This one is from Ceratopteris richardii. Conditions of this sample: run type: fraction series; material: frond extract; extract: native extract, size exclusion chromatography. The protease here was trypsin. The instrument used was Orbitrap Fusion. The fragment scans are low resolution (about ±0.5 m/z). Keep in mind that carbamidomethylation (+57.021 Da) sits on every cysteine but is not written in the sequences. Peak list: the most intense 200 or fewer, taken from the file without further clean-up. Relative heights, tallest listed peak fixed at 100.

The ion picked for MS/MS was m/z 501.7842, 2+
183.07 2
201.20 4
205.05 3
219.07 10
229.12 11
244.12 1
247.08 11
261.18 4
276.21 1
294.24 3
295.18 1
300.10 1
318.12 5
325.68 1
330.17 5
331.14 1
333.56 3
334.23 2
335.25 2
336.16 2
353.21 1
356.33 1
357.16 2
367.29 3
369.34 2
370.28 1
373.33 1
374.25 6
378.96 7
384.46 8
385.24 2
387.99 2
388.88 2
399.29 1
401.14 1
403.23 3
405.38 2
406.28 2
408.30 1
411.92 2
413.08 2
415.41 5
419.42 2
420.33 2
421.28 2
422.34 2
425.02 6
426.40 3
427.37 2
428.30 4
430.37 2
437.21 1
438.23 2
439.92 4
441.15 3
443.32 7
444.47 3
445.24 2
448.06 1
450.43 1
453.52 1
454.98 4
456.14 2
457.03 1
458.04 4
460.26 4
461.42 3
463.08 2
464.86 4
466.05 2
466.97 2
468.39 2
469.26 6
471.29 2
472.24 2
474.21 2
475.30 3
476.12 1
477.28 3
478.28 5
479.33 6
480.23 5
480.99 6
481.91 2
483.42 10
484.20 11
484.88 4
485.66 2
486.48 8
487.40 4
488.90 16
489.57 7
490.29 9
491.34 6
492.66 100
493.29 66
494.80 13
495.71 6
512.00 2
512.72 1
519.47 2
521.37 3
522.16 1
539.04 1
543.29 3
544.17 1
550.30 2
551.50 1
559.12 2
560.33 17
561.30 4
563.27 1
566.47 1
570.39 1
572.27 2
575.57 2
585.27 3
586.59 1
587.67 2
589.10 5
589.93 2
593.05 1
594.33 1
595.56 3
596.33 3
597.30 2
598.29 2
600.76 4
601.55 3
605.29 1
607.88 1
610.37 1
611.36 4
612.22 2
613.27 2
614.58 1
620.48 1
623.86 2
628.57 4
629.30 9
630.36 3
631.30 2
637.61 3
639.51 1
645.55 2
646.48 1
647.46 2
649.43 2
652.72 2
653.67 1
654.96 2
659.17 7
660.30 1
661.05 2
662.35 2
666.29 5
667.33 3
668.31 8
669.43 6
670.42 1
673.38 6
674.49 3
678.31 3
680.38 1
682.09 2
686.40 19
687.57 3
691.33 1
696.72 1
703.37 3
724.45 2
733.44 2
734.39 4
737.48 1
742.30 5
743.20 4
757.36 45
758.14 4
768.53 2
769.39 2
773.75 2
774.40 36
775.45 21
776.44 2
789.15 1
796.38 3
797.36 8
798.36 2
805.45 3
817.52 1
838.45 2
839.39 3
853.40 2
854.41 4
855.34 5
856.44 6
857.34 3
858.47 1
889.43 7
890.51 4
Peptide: IDTLWLNK (prob. 99%)
Modified residues: none
Molecular formula: C47H75N11O13
Precursor error: -0.7 ppm
Matched intensity: 28%
Backbone bonds with an ion: 7 of 7
Measured neutral mass: 1001.554 Da
Ion assignments: y2 at 261.18, y3 at 374.25, y4 at 560.33, y5 at 673.38, y6 at 774.40, y7 at 889.43, b2 at 229.12, b3 at 330.17, b4 at 443.32, b5 at 629.30, b7 at 856.44, b7-17 at 839.39, precursor-18(2+) at 492.66, y4+i at 561.30, b5+i at 630.36, y5+i at 674.49, y6+i at 775.45, b7+i at 857.34, y7+i at 890.51